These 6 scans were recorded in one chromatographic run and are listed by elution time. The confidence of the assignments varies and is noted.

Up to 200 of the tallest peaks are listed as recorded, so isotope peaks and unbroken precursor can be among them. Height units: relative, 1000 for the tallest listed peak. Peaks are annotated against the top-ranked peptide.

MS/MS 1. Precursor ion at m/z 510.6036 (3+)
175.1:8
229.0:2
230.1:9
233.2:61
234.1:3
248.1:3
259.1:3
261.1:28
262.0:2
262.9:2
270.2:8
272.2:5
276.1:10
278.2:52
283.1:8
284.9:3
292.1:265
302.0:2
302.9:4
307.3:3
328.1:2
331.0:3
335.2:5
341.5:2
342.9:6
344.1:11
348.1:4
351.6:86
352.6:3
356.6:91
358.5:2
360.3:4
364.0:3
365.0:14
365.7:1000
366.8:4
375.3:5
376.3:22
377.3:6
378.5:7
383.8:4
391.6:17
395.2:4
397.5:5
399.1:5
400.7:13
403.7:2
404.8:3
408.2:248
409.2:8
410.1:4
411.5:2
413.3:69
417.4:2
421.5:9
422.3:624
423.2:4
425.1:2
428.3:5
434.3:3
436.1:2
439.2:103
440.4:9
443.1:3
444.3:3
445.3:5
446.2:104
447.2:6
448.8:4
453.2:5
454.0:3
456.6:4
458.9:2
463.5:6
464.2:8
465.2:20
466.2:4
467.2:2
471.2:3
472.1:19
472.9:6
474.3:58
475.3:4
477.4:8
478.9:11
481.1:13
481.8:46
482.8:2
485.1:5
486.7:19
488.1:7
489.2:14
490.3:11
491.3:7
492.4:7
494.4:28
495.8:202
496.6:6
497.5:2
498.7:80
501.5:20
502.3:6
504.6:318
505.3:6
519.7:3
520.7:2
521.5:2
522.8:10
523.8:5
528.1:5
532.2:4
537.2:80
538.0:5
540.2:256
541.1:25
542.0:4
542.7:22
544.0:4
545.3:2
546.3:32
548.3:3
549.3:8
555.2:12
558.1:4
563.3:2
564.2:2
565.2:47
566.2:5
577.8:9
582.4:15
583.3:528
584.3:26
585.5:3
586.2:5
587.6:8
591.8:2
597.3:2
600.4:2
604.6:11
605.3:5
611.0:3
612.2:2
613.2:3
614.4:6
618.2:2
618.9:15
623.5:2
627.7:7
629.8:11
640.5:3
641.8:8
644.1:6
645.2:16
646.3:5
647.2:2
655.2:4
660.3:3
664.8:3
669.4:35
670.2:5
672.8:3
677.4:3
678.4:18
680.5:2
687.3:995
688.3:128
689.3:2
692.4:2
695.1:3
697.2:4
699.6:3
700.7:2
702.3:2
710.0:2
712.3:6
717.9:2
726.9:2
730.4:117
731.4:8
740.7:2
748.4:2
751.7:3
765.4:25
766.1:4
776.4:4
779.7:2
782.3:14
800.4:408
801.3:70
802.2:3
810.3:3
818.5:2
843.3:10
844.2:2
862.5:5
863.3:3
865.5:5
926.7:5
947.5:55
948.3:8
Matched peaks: 292.1 is b3^2; 365.7 is b4^2; 413.3 is b5-H2O^2; 422.3 is b5^2; 439.2 is y3; 440.4 is y3 iso1; 446.2 is b2; 447.2 is b2 iso1; 465.2 is y7-H2O^2; 474.3 is y7^2; 495.8 is b6^2; 504.6 is precursor-H2O^3; 537.2 is b7-H2O^2; 540.2 is y4; 541.1 is y4 iso1; 542.7 is y8^2; 546.3 is b7^2; 565.2 is b3-H2O; 566.2 is b3-H2O iso1; 583.3 is b3; 584.3 is b3 iso1; 687.3 is y5; 688.3 is y5 iso1; 730.4 is b4; 731.4 is b4 iso1; 800.4 is y6; 801.3 is y6 iso1; 947.5 is y7; 948.3 is y7 iso1
Best hit: (tmt)-TDHFIFTYTR
Match probability: 99%
Elemental formula: C69[13C]4H105N16[15N]O19
Matched intensity: 77%
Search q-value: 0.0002

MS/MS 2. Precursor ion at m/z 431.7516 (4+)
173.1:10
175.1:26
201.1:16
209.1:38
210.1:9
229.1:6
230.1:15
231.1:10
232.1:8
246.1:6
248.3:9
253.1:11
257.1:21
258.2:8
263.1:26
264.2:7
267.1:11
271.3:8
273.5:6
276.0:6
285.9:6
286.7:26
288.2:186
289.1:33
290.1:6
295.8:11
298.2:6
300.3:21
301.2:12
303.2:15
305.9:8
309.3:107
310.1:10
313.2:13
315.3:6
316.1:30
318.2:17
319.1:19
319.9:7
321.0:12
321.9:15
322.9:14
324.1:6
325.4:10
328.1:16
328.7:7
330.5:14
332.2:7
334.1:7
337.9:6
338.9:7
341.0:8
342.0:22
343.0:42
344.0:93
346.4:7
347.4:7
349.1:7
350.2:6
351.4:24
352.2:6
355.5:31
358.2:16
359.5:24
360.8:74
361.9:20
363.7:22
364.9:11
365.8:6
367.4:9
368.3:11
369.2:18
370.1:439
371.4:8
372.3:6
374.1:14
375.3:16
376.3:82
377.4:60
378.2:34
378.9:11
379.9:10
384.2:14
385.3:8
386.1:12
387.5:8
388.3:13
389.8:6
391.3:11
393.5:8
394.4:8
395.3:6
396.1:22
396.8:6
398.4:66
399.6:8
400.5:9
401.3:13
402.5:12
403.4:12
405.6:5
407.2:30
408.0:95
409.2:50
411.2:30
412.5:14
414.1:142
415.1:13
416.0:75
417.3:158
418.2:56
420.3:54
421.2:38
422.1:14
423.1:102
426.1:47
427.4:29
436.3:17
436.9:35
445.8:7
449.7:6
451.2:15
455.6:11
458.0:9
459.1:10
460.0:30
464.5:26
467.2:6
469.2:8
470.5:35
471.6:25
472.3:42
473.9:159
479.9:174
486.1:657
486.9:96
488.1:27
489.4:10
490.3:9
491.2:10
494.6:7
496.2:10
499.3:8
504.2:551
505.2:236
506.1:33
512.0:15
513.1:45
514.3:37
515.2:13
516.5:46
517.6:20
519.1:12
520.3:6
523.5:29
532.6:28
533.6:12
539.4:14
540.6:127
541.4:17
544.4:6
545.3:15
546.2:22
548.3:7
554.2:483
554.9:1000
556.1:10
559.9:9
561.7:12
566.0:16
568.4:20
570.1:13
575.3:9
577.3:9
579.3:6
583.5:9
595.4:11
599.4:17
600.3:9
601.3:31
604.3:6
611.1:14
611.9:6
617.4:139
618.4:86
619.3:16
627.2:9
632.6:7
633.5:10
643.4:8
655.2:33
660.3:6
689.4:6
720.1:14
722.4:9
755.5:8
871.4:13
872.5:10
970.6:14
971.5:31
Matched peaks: 175.1 is y1; 288.2 is y2; 309.3 is y5^2; 370.1 is b7^3; 408.0 is b8^3; 417.3 is y3; 418.2 is y3 iso1; 479.9 is b10^3; 486.1 is b6^2; 504.2 is y4; 505.2 is y4 iso1; 554.2 is b7^2; 617.4 is y5
Best hit: (tmt)-RWEGLVHISELR
Match probability: 99%
Elemental formula: C75[13C]4H127N22[15N]O20
Matched intensity: 41%
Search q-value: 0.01

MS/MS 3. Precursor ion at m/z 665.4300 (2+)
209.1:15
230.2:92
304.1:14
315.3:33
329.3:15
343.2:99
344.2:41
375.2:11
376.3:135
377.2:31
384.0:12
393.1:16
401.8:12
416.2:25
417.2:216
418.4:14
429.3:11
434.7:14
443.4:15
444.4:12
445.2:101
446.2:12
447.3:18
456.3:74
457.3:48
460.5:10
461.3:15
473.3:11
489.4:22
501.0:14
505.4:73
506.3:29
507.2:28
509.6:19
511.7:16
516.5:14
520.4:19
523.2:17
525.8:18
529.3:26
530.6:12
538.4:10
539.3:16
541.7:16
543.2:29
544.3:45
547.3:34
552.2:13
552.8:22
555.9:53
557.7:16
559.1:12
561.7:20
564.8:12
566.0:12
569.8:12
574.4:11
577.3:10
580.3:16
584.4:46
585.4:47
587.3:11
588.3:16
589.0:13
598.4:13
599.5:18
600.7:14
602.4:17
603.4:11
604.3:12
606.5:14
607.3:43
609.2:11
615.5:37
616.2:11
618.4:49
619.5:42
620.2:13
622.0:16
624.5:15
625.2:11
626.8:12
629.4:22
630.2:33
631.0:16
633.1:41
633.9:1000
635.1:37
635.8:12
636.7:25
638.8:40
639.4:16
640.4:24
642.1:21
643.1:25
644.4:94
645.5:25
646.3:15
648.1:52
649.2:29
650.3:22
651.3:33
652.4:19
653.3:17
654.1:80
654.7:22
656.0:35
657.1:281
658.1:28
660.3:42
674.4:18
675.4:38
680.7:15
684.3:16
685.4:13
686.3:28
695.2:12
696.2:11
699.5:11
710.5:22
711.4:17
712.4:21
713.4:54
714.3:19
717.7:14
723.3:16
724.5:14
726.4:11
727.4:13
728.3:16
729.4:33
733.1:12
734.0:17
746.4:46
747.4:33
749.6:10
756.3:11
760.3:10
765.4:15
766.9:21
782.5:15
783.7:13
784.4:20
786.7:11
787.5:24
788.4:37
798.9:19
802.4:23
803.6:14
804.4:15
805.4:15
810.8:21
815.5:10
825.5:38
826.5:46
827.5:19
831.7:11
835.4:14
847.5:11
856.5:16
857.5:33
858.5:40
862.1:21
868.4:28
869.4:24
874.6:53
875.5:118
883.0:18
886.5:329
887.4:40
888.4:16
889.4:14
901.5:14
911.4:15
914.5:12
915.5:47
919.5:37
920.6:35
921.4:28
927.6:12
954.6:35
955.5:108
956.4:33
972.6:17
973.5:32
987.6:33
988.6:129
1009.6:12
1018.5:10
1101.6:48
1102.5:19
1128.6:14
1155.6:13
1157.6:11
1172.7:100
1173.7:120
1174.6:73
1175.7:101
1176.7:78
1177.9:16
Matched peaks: 315.3 is a1; 343.2 is b1; 376.3 is y1; 377.2 is y1 iso1; 456.3 is b2; 505.4 is y2; 506.3 is y2 iso1; 584.4 is b3; 618.4 is y3; 712.4 is b4; 729.4 is y4-NH3; 746.4 is y4; 825.5 is b5; 857.5 is y5-NH3; 874.6 is y5; 954.6 is b6; 987.6 is y6
Best hit: (tmt)-LIQQLEK(tmt)
Match probability: 70%
Close rivals: (tmt)-IIQQLEK(tmt) 20%
Leucine and isoleucine cannot be told apart here.

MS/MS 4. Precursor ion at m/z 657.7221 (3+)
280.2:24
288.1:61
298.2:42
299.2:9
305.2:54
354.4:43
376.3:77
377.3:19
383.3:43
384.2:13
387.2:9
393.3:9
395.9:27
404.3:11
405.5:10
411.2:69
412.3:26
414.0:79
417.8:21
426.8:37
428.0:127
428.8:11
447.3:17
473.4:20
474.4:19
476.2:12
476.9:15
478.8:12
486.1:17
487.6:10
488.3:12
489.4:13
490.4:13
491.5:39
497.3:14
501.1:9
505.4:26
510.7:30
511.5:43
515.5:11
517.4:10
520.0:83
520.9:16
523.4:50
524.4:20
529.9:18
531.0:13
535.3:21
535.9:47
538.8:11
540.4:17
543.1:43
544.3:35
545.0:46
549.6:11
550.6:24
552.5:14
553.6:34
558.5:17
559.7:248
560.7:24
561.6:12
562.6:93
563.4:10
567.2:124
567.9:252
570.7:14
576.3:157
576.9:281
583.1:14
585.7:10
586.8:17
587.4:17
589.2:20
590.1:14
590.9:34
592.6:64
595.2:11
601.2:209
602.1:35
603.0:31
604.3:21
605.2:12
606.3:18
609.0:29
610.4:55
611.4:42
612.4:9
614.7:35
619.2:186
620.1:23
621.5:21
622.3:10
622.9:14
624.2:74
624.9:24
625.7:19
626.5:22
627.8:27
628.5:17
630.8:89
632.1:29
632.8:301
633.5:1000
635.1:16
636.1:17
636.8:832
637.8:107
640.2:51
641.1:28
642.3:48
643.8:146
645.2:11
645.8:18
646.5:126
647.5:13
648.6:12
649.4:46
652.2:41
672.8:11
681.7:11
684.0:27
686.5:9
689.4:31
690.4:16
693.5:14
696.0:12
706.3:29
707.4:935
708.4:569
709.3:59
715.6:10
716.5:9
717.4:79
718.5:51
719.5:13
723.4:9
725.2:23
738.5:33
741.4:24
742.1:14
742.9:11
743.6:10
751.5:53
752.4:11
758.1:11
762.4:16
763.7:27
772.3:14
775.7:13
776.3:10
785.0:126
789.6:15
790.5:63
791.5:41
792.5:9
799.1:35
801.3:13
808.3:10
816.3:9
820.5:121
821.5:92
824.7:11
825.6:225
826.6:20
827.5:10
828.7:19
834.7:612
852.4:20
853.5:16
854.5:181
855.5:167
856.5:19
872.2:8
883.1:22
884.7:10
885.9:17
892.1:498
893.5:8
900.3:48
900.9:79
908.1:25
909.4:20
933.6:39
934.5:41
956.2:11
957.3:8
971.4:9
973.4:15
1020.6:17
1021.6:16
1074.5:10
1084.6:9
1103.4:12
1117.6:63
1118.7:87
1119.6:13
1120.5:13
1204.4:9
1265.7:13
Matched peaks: 376.3 is y1; 377.3 is y1 iso1; 428.0 is b5^2; 520.0 is b7^2; 523.4 is y2; 524.4 is y2 iso1; 559.7 is y8^2; 567.2 is b8-H2O^2; 576.3 is b8^2 or a3; 604.3 is b3; 610.4 is y3; 632.8 is b9^2; 707.4 is y4; 717.4 is b4; 820.5 is y5; 854.5 is b5; 1117.6 is y8
Best hit: (tmt)-M(ox)LNIHPSLLPSFK(tmt)
Match probability: 99%
Elemental formula: C86[13C]8H153N19[15N]2O22S
Matched intensity: 22%
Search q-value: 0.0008

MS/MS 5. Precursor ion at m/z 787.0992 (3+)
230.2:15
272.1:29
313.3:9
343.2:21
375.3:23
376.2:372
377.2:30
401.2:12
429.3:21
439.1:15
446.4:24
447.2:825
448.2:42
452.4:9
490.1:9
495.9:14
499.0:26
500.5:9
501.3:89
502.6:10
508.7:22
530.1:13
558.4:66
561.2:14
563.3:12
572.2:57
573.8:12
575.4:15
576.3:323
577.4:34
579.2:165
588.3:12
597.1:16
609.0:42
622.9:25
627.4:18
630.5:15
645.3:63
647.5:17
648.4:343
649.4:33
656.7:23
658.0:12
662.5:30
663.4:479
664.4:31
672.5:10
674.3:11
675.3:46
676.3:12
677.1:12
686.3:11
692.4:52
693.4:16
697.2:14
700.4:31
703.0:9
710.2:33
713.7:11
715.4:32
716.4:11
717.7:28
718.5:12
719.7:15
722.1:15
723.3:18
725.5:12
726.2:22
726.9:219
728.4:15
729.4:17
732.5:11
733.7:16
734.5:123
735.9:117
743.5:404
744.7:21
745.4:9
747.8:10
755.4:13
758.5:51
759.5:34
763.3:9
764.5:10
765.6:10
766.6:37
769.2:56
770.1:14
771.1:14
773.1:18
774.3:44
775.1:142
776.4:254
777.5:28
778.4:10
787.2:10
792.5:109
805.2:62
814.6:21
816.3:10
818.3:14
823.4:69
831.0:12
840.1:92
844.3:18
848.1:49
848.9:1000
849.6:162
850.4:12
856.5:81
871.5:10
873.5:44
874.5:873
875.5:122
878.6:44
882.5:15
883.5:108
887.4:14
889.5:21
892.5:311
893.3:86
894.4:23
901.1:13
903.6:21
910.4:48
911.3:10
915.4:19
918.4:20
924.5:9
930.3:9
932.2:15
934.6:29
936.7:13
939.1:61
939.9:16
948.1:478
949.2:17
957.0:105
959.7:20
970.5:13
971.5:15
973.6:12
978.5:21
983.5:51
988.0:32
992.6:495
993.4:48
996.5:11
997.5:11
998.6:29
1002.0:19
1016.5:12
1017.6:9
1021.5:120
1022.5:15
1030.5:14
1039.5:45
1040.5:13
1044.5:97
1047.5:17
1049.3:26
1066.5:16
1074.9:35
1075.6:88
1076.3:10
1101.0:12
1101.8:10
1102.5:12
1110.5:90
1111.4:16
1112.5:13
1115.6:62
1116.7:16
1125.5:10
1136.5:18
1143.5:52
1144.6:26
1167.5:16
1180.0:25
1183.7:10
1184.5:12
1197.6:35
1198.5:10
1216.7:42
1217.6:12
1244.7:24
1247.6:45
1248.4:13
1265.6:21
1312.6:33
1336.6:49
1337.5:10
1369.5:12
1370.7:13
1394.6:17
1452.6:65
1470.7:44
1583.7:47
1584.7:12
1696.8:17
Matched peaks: 343.2 is b1; 376.2 is y1; 377.2 is y1 iso1; 429.3 is y2-H2O; 447.2 is y2; 448.2 is y2 iso1; 501.3 is b3; 558.4 is y3-H2O; 576.3 is y3; 577.4 is y3 iso1; 645.3 is y4-H2O; 648.4 is b4; 649.4 is b4 iso1; 663.4 is y4; 664.4 is y4 iso1; 726.9 is b12-H2O^2; 734.5 is y12-H2O^2; 735.9 is b12^2; 743.5 is y12^2; 758.5 is y5-H2O; 776.4 is y5; 777.5 is y5 iso1; 792.5 is b13^2; 840.1 is b14-H2O^2; 848.9 is b14^2; 856.5 is y14^2 or b6-H2O; 874.5 is b6; 875.5 is b6 iso1; 883.5 is b15-H2O^2; 889.5 is y6; 892.5 is b15^2; 948.1 is b16-H2O^2; 983.5 is b17-H2O^2; 992.6 is b17^2; 1197.6 is b9; 1198.5 is b9 iso1; 1312.6 is b10; 1470.7 is b12; 1583.7 is b13; 1584.7 is b13 iso1
Best hit: (tmt)-LSAFPEPPEDGTLLSEAK(tmt)
Match probability: 99%
Elemental formula: C101[13C]8H173N21[15N]2O34
Matched intensity: 65%
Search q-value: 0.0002

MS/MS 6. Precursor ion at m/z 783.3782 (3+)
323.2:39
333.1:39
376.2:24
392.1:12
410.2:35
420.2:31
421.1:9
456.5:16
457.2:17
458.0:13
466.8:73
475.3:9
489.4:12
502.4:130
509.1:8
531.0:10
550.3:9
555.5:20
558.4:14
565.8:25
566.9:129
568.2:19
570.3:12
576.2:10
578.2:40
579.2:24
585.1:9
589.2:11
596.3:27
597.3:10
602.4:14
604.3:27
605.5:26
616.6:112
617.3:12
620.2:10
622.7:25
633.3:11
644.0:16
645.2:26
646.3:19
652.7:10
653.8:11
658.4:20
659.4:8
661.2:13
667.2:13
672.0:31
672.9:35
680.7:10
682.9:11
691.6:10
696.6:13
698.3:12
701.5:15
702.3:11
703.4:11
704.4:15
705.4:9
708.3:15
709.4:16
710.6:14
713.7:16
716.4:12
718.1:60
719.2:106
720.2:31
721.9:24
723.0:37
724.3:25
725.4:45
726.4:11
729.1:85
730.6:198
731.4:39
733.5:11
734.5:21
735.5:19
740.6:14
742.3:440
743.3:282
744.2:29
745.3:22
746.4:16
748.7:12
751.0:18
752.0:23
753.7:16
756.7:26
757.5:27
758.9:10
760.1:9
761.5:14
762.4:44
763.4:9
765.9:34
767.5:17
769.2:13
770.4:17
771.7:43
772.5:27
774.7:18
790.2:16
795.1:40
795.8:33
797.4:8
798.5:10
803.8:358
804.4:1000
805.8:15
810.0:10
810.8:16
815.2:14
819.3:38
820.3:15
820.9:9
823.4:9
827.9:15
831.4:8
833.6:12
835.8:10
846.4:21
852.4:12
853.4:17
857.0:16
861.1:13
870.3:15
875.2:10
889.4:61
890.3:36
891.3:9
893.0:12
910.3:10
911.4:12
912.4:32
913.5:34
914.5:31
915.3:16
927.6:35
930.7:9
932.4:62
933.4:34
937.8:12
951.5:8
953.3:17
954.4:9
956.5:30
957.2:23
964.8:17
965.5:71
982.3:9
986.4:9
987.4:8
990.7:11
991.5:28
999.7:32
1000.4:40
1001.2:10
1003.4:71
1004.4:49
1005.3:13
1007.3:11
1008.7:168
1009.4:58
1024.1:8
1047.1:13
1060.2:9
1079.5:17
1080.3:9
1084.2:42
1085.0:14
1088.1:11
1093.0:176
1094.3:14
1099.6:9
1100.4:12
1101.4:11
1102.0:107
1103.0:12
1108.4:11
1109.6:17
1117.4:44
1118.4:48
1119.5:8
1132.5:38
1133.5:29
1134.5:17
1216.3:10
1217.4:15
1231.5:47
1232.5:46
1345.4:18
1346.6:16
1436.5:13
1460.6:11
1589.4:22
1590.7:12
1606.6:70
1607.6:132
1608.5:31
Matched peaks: 333.1 is y2; 420.2 is y3; 421.1 is y3 iso1; 502.4 is b8^2; 566.9 is b9^2; 616.6 is b10^2; 645.2 is y5; 724.3 is y6-H2O; 730.6 is b12^2; 742.3 is y6; 803.8 is b13^2; 819.3 is b6; 820.3 is b6 iso1; 889.4 is y7; 890.3 is y7 iso1; 932.4 is b7; 933.4 is b7 iso1; 1008.7 is b17^2; 1093.0 is b18-H2O^2 or b18-NH3^2; 1102.0 is b18^2; 1117.4 is y9; 1132.5 is b9; 1133.5 is b9 iso1; 1231.5 is b10; 1606.6 is b13
Best hit: (tmt)-GSAMQDLAEVNNFPPQSWQ
Match probability: 90%
Elemental formula: C100[13C]4H155N26[15N]O33S
Matched intensity: 33%
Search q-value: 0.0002

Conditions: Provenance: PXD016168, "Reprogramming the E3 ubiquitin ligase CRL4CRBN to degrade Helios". The analysed material came from Homo sapiens. The sample: run type: fraction series; strain: Jurkat; material: cells; health: T-cell acute lymphoblastic leukemia cell line; time: 4 hours; tmt channels: vehicle (DMSO) x3, ALV1 1 µM, ALV2 1 µM; fraction: 4. The protein sample was treated with trypsin for digestion. The spectra come from Orbitrap Fusion Lumos, and fragmentation was by CID. MS2 resolution: low (0.5 m/z tolerance).